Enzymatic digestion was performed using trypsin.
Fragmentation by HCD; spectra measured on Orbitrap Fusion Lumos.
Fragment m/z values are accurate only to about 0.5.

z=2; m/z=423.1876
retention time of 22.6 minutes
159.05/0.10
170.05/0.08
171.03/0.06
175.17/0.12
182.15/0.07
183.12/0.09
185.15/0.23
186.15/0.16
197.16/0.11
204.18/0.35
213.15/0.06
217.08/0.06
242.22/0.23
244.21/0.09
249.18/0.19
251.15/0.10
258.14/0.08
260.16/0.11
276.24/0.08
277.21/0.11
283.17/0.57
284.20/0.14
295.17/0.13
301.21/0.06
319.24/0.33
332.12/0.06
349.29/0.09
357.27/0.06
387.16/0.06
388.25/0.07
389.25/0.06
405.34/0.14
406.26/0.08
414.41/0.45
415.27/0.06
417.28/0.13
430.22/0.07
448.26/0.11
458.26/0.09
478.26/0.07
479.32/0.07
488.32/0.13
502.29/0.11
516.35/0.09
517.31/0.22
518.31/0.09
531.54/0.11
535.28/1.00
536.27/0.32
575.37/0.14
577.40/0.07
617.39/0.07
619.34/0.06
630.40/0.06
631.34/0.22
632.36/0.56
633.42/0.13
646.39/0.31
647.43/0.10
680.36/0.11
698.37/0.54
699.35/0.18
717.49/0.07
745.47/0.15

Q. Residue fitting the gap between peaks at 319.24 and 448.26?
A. Gap: 129.02 | Match: glutamate (E) | Residue mass: 129.04

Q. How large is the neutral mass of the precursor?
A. Using (m/z − 1.00728) × 2, the mass is 844.361 Da.

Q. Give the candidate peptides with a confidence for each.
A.
* FYSEDGK, firm, 99%

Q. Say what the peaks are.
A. y5 at 535.28, a2 at 283.17, y6 at 698.37, precursor-18^2 at 414.41, y2 at 204.18, y3 at 319.24, y5 isotope at 536.27, y5-18 at 517.31, y6-18 at 680.36, y4 at 448.26, y4-18 at 430.22, y3-18 at 301.21